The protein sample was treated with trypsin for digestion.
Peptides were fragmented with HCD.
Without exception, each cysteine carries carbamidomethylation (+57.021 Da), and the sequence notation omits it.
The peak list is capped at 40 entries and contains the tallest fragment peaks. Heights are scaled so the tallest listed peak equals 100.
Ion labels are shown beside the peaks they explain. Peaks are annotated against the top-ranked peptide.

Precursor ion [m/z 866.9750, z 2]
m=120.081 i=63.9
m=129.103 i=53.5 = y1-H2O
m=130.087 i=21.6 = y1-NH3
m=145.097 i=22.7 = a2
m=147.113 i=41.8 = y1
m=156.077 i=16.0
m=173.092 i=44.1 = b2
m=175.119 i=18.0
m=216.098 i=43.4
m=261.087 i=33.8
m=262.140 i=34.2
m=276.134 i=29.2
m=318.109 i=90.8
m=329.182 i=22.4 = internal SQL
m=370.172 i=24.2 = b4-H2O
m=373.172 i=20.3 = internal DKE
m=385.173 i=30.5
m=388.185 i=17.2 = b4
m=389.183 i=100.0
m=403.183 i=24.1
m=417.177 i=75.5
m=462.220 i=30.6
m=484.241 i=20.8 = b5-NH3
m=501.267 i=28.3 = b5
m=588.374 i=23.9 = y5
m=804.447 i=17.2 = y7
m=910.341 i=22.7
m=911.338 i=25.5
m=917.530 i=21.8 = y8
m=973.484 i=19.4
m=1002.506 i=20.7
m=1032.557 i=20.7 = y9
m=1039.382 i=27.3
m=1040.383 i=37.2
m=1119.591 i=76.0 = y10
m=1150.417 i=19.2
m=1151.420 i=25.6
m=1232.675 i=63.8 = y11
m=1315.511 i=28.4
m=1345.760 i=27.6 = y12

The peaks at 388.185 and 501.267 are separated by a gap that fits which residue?
Difference 113.082, in line with leucine or isoleucine (L/I) (residue mass 113.084).

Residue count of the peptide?
A total of 16 residues.

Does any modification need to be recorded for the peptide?
Negative.

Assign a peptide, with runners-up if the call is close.
TASQLLSDLTDKEALK [secure]